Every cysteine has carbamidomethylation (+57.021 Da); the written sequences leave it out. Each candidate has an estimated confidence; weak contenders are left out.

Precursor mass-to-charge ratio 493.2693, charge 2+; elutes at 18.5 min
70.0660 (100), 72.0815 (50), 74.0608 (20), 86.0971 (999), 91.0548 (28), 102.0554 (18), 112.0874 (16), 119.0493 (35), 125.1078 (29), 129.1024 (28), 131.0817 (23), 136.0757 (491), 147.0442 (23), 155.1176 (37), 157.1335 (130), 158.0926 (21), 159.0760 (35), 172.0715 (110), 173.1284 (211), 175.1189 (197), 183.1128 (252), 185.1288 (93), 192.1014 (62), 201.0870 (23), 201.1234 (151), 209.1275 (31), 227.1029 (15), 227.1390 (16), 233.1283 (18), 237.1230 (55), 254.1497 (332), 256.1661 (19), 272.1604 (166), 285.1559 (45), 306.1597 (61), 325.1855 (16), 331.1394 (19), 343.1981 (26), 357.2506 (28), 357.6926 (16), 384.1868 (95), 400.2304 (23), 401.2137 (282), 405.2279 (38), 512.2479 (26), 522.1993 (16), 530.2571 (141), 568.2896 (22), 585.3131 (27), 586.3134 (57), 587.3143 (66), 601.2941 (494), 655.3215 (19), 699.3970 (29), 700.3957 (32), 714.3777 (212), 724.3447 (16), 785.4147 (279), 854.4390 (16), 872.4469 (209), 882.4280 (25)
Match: LSALAEPER
Match confidence: 99%
Not ruled out: none found
Mods: none
Formula: C42H72N12O15
Calculated mass: 984.5240 Da
Error: +0.0 ppm
Intensity explained: 75%
Backbone bonds with an ion: 7 of 8
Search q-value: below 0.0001
Protein match: ABC transporter, ATP-binding protein (MXAN_3208, Q1D7G4)
Order taken from the database: P7-E8
Assigned peaks:
70.0660 → immonium P
86.0971 → immonium L/I
102.0554 → immonium E
112.0874 → immonium R-NH3
131.0817 → int SA-CO
157.1335 → int AL-CO
158.0926 → y1-NH3+
159.0760 → int SA
173.1284 → a2+
175.1189 → y1+
183.1128 → b2-H2O+
185.1288 → int AL
201.0870 → int AE
201.1234 → b2+
227.1029 → int EP
254.1497 → b3-H2O+
256.1661 → int ALA
272.1604 → b3+
343.1981 → int SALA
357.6926 → y6++
384.1868 → y3-NH3+
401.2137 → y3+
512.2479 → y4-H2O+
530.2571 → y4+
601.2941 → y5+
714.3777 → y6+
785.4147 → y7+
854.4390 → y8-H2O+
872.4469 → y8+

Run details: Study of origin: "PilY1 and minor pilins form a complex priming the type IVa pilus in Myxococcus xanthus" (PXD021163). Organism: Myxococcus xanthus DK 1622. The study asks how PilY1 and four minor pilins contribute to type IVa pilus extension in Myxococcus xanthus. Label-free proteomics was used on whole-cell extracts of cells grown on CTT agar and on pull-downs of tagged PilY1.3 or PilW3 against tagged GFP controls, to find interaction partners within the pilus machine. Sample details: strain: DK1622 derivative. Digestion of the proteins employed trypsin. Mass spectrometer used: Q Exactive.